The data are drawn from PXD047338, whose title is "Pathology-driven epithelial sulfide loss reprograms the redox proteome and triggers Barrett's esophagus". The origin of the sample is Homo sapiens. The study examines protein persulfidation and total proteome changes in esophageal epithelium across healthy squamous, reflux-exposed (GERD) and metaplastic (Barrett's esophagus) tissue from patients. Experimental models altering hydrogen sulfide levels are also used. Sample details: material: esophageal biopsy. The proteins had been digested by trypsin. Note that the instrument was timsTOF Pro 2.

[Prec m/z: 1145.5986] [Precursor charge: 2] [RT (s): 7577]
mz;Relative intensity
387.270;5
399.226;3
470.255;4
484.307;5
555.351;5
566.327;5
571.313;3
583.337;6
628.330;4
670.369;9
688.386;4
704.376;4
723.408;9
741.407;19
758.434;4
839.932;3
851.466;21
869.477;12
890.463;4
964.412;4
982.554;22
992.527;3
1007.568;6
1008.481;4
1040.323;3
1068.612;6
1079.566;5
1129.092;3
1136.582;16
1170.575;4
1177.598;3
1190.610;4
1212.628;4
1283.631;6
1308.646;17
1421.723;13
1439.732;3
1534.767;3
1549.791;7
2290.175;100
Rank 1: GVLELASAQLDDAGVYTAEVIR
ID confidence: confident
Theoretical neutral mass: 2289.1852 Da; Error: -1.1 ppm; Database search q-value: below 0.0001; Residues the ladder does not order: G1-E4, L5-A6, G14-V15, T17-E19, V20-R22
Ions assigned:
387.270,y3
399.226,b4
555.351,a6
583.337,b6
670.369,b7
688.386,y6
723.408,b8-18
741.407,b8
851.466,y7
869.477,b9
982.554,b10
1007.568,y9
1079.566,b11-18
1136.582,p-18^2+
1212.628,b12
1283.631,b13
1308.646,y12
1421.723,y13
1439.732,b15
1549.791,y14
2290.175,p